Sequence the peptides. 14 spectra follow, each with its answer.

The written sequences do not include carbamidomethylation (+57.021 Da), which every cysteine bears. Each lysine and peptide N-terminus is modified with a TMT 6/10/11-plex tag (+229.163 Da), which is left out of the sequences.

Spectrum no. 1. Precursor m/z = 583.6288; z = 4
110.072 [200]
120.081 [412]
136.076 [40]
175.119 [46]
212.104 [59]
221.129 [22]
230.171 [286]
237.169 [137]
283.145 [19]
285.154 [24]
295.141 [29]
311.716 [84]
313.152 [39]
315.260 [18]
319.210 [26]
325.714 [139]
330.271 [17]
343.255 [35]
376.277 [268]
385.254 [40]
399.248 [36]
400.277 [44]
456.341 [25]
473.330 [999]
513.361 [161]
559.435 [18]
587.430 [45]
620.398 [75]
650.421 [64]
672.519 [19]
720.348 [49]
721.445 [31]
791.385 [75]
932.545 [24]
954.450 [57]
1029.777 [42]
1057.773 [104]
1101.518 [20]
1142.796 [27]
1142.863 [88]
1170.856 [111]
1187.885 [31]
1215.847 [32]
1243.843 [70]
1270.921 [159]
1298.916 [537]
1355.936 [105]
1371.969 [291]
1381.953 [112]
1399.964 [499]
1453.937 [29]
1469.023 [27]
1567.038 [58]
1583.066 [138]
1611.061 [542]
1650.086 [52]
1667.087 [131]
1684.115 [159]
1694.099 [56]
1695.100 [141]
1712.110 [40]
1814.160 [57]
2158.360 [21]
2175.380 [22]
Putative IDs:
#1 KIKLQTPNTFPK: very high, 99%
Modifications: only the fixed ones
Calculated mass: 2330.4861 Da
Precursor mass error: -0.0 ppm
From protein: Nucleolar and coiled-body phosphoprotein 1 (NOLC1, Q14978)
Position in protein: 602-613
Species: Homo sapiens
Labelled peaks:
376.277	y1 +K
473.330	y2 +P
237.169	y2++
620.398	y3 +F
721.445	y4 +T
932.545	y6 +PN
587.430	b1 +K
1057.773	b3 +IK
1170.856	b4 +L
1298.916	b5 +Q
1399.964	b6 +T
1611.061	b8 +PN
1712.110	b9 +T
1381.953	b6-H2O
1694.099	b9-H2O
559.435	a1
672.519	a2
1029.777	a3
1142.863	a4
1270.921	a5
1371.969	a6
1583.066	a8
1684.115	a9
212.104	internal-PN
295.141	internal-TPN-H2O
313.152	internal-TPN
120.081	imm. F
230.171	tag ion

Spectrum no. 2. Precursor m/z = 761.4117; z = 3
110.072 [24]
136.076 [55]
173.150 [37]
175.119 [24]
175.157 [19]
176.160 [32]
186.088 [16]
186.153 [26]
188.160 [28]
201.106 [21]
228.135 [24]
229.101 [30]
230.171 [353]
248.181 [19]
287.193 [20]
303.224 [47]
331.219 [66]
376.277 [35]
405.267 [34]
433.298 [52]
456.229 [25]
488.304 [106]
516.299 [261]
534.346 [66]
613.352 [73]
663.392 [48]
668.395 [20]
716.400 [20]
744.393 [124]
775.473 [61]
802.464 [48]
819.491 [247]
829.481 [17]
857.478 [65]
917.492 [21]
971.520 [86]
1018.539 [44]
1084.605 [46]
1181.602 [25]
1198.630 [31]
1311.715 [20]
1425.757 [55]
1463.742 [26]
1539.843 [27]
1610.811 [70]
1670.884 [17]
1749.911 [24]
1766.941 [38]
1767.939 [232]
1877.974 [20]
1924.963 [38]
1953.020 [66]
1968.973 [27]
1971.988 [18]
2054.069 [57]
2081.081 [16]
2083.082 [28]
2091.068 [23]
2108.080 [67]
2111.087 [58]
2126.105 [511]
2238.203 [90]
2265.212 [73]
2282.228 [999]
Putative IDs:
#1 TGQPMINLYTDRETGK: very high, 99%
Modifications: only the fixed ones
Calculated mass: 2281.2142 Da
Precursor mass error: -0.4 ppm
From protein: RNA-binding protein FUS (FUS, P35637)
Position in protein: 317-332
Species: Homo sapiens
Labelled peaks:
376.277	y1 +K
433.298	y2 +G
534.346	y3 +T
663.392	y4 +E
819.491	y5 +R
1198.630	y8 +YTD
1311.715	y9 +L
1425.757	y10 +N
1766.941	y13 +PMI
331.219	b1 +T
516.299	b3 +GQ
613.352	b4 +P
744.393	b5 +M
857.478	b6 +I
971.520	b7 +N
1084.605	b8 +L
1463.742	b11 +YTD
802.464	y5-NH3
917.492	y6-NH3
1018.539	y7-NH3
1181.602	y8-NH3
1749.911	y13-NH3
1877.974	y14-NH3
303.224	a1
488.304	a3
716.400	a5
829.481	a6
2282.228	p
456.229	internal-PMIN
136.076	imm. Y
230.171	tag ion

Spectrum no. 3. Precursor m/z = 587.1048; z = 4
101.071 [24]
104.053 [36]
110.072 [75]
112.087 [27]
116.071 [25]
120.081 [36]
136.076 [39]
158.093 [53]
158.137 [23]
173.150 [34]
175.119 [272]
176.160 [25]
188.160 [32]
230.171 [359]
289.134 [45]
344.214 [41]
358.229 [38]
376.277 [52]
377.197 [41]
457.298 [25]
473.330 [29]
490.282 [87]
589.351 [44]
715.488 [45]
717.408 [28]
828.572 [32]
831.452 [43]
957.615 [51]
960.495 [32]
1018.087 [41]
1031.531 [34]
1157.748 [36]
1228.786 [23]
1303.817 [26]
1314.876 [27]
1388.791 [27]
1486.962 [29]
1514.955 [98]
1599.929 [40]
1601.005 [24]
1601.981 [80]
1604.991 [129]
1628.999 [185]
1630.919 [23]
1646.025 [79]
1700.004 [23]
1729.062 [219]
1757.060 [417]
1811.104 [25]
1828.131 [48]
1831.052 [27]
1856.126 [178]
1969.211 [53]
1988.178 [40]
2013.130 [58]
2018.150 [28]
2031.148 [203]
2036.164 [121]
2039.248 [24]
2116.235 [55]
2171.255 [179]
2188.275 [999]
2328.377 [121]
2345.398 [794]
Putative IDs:
#1 QKLEKAENQVLAMR: very high, 99%
Modifications: only the fixed ones
Calculated mass: 2344.3869 Da
Precursor mass error: +1.4 ppm
From protein: B-cell receptor-associated protein 31 (BCAP31, P51572)
Position in protein: 200-213
Species: Homo sapiens
Labelled peaks:
175.119	y1 +R
377.197	y3 +AM
490.282	y4 +L
589.351	y5 +V
717.408	y6 +Q
831.452	y7 +N
960.495	y8 +E
1031.531	y9 +A
1388.791	y10 +K
1630.919	y12 +LE
1988.178	y13 +K
358.229	b1 +Q
715.488	b2 +K
828.572	b3 +L
957.615	b4 +E
1314.876	b5 +K
1514.955	b7 +AE
1628.999	b8 +N
1757.060	b9 +Q
1856.126	b10 +V
1969.211	b11 +L
158.093	y1-NH3
289.134	y2-NH3
1486.962	a7
1601.005	a8
1729.062	a9
1828.131	a10
2345.398	p
101.071	imm. Q
104.053	imm. M
112.087	imm. R-NH3
230.171	tag ion

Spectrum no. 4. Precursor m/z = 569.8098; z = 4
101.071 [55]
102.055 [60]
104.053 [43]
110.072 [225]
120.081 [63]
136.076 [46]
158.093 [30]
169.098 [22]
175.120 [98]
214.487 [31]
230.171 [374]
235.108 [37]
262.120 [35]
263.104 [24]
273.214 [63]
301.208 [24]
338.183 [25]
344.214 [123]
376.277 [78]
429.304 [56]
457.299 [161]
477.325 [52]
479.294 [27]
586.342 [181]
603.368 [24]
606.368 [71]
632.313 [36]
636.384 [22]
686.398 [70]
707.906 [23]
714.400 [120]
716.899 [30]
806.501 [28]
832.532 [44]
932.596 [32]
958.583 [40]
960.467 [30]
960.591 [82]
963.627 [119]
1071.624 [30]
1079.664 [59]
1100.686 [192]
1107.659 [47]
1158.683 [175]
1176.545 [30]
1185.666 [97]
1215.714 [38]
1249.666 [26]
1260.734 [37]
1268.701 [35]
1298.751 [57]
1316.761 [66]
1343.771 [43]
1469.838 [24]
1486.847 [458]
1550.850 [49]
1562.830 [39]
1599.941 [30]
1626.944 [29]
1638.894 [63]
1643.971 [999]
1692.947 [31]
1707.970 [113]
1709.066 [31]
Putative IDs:
#1 NIEQMDTDHKETK: very high, 99%
Modifications: only the fixed ones
Calculated mass: 2275.2087 Da
Precursor mass error: +0.6 ppm
From protein: Thyroid receptor-interacting protein 11 (TRIP11, Q15643)
Position in protein: 781-793
Species: Homo sapiens
Labelled peaks:
376.277	y1 +K
477.325	y2 +T
606.368	y3 +E
963.627	y4 +K
1100.686	y5 +H
1215.714	y6 +D
1316.761	y7 +T
1562.830	y9 +MD
344.214	b1 +N
457.299	b2 +I
586.342	b3 +E
714.400	b4 +Q
960.467	b6 +MD
1176.545	b8 +TD
1298.751	y7-H2O
429.304	a2
101.071	imm. Q
102.055	imm. E
104.053	imm. M
110.072	imm. H
230.171	tag ion

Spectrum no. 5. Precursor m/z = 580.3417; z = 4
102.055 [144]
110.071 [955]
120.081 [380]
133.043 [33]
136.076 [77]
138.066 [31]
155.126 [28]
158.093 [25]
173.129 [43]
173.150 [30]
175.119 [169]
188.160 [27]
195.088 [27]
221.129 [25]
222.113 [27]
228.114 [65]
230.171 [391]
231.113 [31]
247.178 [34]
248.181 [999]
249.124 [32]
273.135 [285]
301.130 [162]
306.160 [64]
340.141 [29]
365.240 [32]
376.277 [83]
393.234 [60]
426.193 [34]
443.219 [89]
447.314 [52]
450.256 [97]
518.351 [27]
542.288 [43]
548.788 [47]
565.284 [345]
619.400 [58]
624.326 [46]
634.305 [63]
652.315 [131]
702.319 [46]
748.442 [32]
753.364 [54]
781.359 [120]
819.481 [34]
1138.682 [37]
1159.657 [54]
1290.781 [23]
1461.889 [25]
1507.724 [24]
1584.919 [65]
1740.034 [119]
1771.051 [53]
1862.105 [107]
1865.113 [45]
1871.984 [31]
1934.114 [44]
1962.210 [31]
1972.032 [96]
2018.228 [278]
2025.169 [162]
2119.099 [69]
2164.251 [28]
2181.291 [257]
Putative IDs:
#1 HYGGLTGLNKAETAAK: high, 90%
Modifications: only the fixed ones
Calculated mass: 2317.3363 Da
Precursor mass error: +0.6 ppm
Labelled peaks:
376.277	y1 +K
447.314	y2 +A
518.351	y3 +A
619.400	y4 +T
748.442	y5 +E
819.481	y6 +A
1290.781	y8 +NK
1771.051	y14-H2O
1934.114	y15-H2O
102.055	imm. E
110.071	imm. H
136.076	imm. Y
230.171	tag ion

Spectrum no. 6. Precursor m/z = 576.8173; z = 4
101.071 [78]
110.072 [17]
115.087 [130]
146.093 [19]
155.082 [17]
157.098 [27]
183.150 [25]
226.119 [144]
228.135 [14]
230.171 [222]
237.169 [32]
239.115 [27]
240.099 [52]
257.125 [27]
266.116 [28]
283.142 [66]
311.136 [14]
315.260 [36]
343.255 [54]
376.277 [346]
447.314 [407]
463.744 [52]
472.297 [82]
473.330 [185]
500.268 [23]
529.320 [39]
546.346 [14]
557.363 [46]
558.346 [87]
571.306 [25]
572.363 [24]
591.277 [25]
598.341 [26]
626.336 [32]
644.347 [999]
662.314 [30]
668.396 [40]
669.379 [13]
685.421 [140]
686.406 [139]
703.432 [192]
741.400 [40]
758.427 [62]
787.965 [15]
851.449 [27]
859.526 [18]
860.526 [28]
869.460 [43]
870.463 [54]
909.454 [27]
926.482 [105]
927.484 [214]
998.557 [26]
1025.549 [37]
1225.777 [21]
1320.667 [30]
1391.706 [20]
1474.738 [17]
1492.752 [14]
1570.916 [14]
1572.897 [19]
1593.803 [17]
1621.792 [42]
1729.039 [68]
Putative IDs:
#1 NSCAADDKATEPLPK: high, 90%
Modifications: only the fixed ones
Calculated mass: 2303.2400 Da
Precursor mass error: +0.0 ppm
From protein: Glycine amidinotransferase, mitochondrial (GATM, P50440)
Position in protein: 48-62
Species: Homo sapiens
Labelled peaks:
376.277	y1 +K
473.330	y2 +P
237.169	y2++
591.277	b3 +NSC
662.314	b4 +A
1320.667	b8
1391.706	b9 +A
1492.752	b10 +T
1621.792	b11 +E
1474.738	b10-H2O
1593.803	a11
230.171	tag ion

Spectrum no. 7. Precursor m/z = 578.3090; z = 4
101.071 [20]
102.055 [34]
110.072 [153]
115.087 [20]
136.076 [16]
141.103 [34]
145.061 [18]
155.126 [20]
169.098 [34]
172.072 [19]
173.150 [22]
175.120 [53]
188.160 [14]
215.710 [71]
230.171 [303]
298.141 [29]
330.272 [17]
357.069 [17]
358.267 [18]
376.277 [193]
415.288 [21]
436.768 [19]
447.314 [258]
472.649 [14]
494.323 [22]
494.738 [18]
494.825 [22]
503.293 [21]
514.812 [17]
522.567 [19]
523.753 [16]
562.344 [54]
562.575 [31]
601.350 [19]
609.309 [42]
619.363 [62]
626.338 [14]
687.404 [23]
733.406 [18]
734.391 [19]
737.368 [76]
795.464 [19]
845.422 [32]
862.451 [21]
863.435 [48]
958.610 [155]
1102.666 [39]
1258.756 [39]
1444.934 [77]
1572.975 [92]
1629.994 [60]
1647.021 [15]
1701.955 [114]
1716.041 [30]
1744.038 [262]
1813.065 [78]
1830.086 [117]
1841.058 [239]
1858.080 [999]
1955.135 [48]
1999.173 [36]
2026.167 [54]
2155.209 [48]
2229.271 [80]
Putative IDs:
#1 SYEQHNGVDGNM[Oxidation]KK: high, 90%
Modifications: oxidation on M12
Calculated mass: 2309.2043 Da
Precursor mass error: +1.1 ppm
From protein: Metastasis-associated protein MTA1 (MTA1, Q13330)
Position in protein: 584-597
Species: Homo sapiens
Labelled peaks:
376.277	y1 +K
609.309	b3 +SYE
737.368	b4 +Q
494.738	b6++ +HN
358.267	y1-H2O
1102.666	y6-CH4SO
1258.756	y8-CH4SO
101.071	imm. Q
102.055	imm. E
110.072	imm. H
136.076	imm. Y
230.171	tag ion

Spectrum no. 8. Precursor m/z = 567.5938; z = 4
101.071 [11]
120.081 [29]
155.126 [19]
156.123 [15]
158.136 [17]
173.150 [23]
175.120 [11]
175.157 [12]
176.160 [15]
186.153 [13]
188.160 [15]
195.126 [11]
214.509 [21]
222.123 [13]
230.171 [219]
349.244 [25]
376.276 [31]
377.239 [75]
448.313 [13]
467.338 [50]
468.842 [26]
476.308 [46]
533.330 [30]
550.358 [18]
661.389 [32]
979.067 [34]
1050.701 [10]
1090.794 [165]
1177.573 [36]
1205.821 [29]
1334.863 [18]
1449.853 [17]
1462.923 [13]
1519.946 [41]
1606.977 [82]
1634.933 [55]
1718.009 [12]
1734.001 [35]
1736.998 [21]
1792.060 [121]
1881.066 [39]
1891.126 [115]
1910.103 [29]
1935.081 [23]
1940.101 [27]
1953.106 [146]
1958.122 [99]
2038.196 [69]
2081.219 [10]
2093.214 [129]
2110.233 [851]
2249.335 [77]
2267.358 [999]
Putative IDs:
#1 FVGQSGQEDKKK: very high, 99%
Modifications: only the fixed ones
Calculated mass: 2266.3457 Da
Precursor mass error: +0.2 ppm
From protein: ATP-dependent RNA helicase DDX54 (DDX54, Q8TDD1)
Position in protein: 739-750
Species: Homo sapiens
Labelled peaks:
376.276	y1 +K
1090.794	y3 +KK
1205.821	y4 +D
1334.863	y5 +E
1462.923	y6 +Q
1519.946	y7 +G
1606.977	y8 +S
1792.060	y10 +GQ
1891.126	y11 +V
377.239	b1 +F
476.308	b2 +V
533.330	b3 +G
661.389	b4 +Q
1177.573	b9
1718.009	y9-NH3
349.244	a1
448.313	a2
2267.358	p
101.071	imm. Q
120.081	imm. F
230.171	tag ion

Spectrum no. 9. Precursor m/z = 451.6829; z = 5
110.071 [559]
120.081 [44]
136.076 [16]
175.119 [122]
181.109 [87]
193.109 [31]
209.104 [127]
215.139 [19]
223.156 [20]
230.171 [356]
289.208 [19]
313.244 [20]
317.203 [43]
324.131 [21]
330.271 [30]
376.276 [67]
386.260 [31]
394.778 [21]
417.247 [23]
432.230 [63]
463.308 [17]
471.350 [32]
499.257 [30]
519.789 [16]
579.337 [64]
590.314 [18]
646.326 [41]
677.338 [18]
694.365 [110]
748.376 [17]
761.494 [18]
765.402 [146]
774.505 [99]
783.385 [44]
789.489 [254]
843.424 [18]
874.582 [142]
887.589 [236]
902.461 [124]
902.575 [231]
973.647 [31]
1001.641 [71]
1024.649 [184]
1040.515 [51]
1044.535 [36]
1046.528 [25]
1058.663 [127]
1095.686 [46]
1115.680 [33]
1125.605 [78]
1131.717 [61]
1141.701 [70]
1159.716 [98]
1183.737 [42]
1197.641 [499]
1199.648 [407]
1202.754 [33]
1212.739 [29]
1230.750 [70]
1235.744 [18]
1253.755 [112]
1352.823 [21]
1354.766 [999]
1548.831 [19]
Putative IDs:
#1 SDKLVGTAHLKLER: very high, 99%
Modifications: only the fixed ones
Calculated mass: 2253.3777 Da
Precursor mass error: +0.2 ppm
From protein: Coiled-coil and C2 domain-containing protein 1B (CC2D1B, Q5T0F9)
Position in protein: 791-804
Species: Homo sapiens
Labelled peaks:
175.119	y1 +R
417.247	y3 +LE
774.505	y4 +K
887.589	y5 +L
1024.649	y6 +H
1095.686	y7 +A
1253.755	y9 +GT
1352.823	y10 +V
317.203	b1 +S
432.230	b2 +D
789.489	b3 +K
902.575	b4 +L
1001.641	b5 +V
1058.663	b6 +G
1159.716	b7 +T
1230.750	b8 +A
1235.744	y9-H2O
1141.701	b7-H2O
1212.739	b8-H2O
289.208	a1
761.494	a3
874.582	a4
973.647	a5
1131.717	a7
1202.754	a8
110.071	imm. H
230.171	tag ion

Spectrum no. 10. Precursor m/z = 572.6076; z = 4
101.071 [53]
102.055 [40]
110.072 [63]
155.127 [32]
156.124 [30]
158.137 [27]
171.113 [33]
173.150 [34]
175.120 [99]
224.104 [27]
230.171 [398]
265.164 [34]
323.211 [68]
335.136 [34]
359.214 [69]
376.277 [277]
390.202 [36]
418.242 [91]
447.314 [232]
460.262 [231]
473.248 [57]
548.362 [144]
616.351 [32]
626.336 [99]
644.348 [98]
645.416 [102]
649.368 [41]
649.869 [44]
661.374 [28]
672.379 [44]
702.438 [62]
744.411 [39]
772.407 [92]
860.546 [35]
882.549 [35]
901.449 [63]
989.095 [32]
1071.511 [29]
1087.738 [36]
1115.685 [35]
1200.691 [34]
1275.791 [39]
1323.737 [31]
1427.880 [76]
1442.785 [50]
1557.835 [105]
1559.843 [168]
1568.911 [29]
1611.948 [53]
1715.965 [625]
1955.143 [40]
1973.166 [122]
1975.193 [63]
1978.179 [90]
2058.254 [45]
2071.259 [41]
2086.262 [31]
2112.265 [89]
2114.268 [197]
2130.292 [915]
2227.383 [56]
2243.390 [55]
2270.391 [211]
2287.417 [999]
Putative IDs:
#1 CIKPNETKKPR: high, 90%
Modifications: only the fixed ones
Calculated mass: 2286.4017 Da
Precursor mass error: -0.2 ppm
From protein: Unconventional myosin-Ie (MYO1E, Q12965)
Position in protein: 586-596
Species: Homo sapiens
Labelled peaks:
175.120	y1 +R
1087.738	y5
1427.880	y8 +PNE
390.202	b1 +C
860.546	b3 +IK
1200.691	b6 +PNE
2287.417	p
102.055	imm. E
230.171	tag ion

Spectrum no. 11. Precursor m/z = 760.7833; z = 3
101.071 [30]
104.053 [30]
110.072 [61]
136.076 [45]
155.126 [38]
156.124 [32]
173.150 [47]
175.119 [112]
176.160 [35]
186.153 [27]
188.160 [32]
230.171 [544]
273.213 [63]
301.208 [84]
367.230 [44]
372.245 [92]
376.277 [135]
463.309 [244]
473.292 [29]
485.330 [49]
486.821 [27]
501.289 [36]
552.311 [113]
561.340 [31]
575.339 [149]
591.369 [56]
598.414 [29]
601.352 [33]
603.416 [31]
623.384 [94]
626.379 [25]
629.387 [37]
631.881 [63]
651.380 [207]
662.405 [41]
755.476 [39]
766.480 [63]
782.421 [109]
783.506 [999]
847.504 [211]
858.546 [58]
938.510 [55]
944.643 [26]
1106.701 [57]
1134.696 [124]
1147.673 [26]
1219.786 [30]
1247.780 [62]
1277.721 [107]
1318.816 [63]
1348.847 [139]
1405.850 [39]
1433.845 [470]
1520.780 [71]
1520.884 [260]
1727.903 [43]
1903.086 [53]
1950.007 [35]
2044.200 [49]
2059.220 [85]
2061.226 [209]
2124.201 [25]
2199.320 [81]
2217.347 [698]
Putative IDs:
#1 AAEKLYLADPM[Oxidation]KAR: very high, 99%
Modifications: oxidation on M11
Calculated mass: 2279.3280 Da
Precursor mass error: +0.0 ppm
From protein: Signal recognition particle 9 kDa protein (SRP9, P49458)
Position in protein: 13-26
Species: Homo sapiens
Labelled peaks:
175.119	y1 +R
603.416	y3 +KA
847.504	y5 +PM[Oxidation]
301.208	b1 +A
372.245	b2 +A
501.289	b3 +E
858.546	b4 +K
1134.696	b6 +LY
1247.780	b7 +L
1318.816	b8 +A
1433.845	b9 +D
783.506	y5-CH4SO
273.213	a1
473.292	a3
1106.701	a6
1219.786	a7
1405.850	a9
104.053	imm. M
136.076	imm. Y
230.171	tag ion

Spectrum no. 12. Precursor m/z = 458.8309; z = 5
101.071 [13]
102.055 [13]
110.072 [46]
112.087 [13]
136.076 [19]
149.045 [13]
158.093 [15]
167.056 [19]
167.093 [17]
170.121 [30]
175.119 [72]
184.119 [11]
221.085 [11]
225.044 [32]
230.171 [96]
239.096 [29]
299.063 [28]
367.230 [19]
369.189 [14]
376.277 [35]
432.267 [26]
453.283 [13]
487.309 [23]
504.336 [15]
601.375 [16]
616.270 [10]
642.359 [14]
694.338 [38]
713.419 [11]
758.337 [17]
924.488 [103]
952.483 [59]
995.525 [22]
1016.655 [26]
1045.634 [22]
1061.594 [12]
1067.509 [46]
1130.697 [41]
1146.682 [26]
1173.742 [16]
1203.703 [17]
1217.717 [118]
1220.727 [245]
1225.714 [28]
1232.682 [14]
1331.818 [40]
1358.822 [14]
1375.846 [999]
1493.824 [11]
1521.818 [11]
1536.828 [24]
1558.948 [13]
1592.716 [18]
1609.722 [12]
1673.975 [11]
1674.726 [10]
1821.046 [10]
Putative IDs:
#1 HM[Oxidation]EDYHTDRQDIQK: high, 90%
Modifications: oxidation on M2
Calculated mass: 2289.1214 Da
Precursor mass error: -1.4 ppm
From protein: Rho guanine nucleotide exchange factor 7 (ARHGEF7, Q14155)
Position in protein: 423-436
Species: Homo sapiens
Labelled peaks:
376.277	y1 +K
504.336	y2 +Q
1232.682	y8
367.230	b1 +H
184.119	b1++
758.337	b4 +M[Oxidation]ED
487.309	y2-NH3
694.338	b4-CH4SO
1609.722	b11-CH4SO
101.071	imm. Q
102.055	imm. E
110.072	imm. H
112.087	imm. R-NH3
136.076	imm. Y
230.171	tag ion

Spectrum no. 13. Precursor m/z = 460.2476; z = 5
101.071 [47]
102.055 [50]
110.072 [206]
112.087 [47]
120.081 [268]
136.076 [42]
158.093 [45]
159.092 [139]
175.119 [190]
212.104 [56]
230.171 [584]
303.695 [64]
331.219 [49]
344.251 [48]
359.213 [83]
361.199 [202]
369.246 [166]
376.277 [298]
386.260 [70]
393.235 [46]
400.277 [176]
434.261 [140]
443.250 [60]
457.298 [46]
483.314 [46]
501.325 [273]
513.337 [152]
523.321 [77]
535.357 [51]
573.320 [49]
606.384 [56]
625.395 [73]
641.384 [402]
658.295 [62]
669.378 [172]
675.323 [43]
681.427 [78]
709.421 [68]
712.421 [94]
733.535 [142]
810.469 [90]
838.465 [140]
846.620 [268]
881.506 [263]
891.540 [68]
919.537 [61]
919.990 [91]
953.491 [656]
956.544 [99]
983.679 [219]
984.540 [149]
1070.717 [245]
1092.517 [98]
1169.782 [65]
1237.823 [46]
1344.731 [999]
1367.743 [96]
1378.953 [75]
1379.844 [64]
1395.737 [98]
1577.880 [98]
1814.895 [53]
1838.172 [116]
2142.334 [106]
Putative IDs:
#1 RPPEEDFRRPLQGEWR: high, 90%
Modifications: only the fixed ones
Calculated mass: 2296.2028 Da
Precursor mass error: -0.5 ppm
From protein: RNA-binding protein 12B (RBM12B, Q8IXT5)
Position in protein: 677-692
Species: Homo sapiens
Labelled peaks:
175.119	y1 +R
361.199	y2 +W
675.323	y5 +QGE
1344.731	y10
1814.895	y14
709.421	b4
838.465	b5 +E
953.491	b6 +D
158.093	y1-NH3
658.295	y5-NH3
1395.737	b9-NH3
681.427	a4
810.469	a5
101.071	imm. Q
102.055	imm. E
112.087	imm. R-NH3
120.081	imm. F
159.092	imm. W
230.171	tag ion

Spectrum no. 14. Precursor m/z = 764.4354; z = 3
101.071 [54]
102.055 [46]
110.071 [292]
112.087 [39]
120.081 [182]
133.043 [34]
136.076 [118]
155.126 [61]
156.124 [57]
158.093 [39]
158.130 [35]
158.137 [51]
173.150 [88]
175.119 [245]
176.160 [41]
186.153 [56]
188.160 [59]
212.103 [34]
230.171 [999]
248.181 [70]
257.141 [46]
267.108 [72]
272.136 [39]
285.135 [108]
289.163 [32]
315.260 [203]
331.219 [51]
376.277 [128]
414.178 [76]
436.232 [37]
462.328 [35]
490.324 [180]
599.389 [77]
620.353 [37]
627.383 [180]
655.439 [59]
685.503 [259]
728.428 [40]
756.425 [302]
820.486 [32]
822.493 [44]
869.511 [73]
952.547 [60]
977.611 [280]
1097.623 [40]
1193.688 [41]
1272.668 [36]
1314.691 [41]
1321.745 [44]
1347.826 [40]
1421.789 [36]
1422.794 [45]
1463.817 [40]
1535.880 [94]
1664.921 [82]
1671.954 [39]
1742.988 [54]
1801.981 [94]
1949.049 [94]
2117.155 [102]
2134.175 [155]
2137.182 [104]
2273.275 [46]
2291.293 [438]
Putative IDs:
#1 IFHELTQTDKALFNR: very high, 99%
Modifications: only the fixed ones
Calculated mass: 2290.2839 Da
Precursor mass error: +0.2 ppm
From protein: C-1-tetrahydrofolate synthase, cytoplasmic (MTHFD1, P11586)
Position in protein: 464-478
Species: Homo sapiens
Labelled peaks:
175.119	y1 +R
289.163	y2 +N
436.232	y3 +F
620.353	y5 +AL
977.611	y6 +K
1193.688	y8 +TD
1321.745	y9 +Q
1422.794	y10 +T
1535.880	y11 +L
1664.921	y12 +E
1801.981	y13 +H
1949.049	y14 +F
490.324	b2 +IF
627.383	b3 +H
756.425	b4 +E
869.511	b5 +L
1314.691	b9
1671.954	b10 +K
1742.988	b11 +A
158.093	y1-NH3
272.136	y2-NH3
952.547	b6-H2O
315.260	a1
462.328	a2
599.389	a3
728.428	a4
2291.293	p
257.141	internal-FH-CO
267.108	internal-HE
285.135	internal-FH
414.178	internal-FHE
101.071	imm. Q
102.055	imm. E
110.071	imm. H
112.087	imm. R-NH3
120.081	imm. F
230.171	tag ion

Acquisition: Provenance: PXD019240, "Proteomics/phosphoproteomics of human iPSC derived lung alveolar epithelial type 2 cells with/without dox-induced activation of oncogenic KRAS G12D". The sample is from Homo sapiens. Digested with trypsin. Spectra were acquired on Q Exactive HF-X. Note that fragments of known charge are reported as if singly charged.